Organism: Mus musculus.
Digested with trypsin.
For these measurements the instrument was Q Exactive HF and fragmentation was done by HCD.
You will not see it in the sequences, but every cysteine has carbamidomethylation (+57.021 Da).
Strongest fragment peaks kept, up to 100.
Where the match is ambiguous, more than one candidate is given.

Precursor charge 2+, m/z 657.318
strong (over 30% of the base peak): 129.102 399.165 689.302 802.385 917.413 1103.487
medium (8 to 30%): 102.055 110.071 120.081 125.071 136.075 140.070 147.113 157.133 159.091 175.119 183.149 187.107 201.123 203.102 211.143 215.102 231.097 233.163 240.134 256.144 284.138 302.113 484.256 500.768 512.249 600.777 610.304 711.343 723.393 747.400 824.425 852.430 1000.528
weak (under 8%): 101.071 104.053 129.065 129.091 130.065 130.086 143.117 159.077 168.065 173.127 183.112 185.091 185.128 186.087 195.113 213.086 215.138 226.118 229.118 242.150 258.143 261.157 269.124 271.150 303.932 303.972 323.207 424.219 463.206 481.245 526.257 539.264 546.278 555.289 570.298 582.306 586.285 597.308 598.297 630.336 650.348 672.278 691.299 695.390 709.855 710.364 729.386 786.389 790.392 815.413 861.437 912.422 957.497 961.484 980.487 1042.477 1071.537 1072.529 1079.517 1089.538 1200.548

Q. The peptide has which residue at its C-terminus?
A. R, arginine.

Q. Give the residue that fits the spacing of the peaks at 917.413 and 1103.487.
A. Taking the difference yields 186.074, in agreement with tryptophan (W), residue mass 186.079.

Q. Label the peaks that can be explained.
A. 175.119 y1, 463.206 y3, 689.302 y5, 802.385 y6, 917.413 y7, 1103.487 y8, 1200.548 y9, 600.777 y9(2+), 211.143 b2, 512.249 b4, 672.278 y5-17, 961.484 b8-18, 183.149 a2, 484.256 a4, 399.165 int. PWD, 101.071 Q immonium, 102.055 E immonium, 159.091 W immonium

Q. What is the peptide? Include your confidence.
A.
  LPWDIPEQCR (confidence 99%)

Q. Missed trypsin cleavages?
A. Missed cleavages: none.

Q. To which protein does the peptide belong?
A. Carnitine O-palmitoyltransferase 1, muscle isoform (Cpt1b, Q924X2), residues 518 to 527.

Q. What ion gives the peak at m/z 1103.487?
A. You are looking at y8 at m/z 1103.487, which corresponds to the last 8 residues (WDIPEQCR), charge 1+.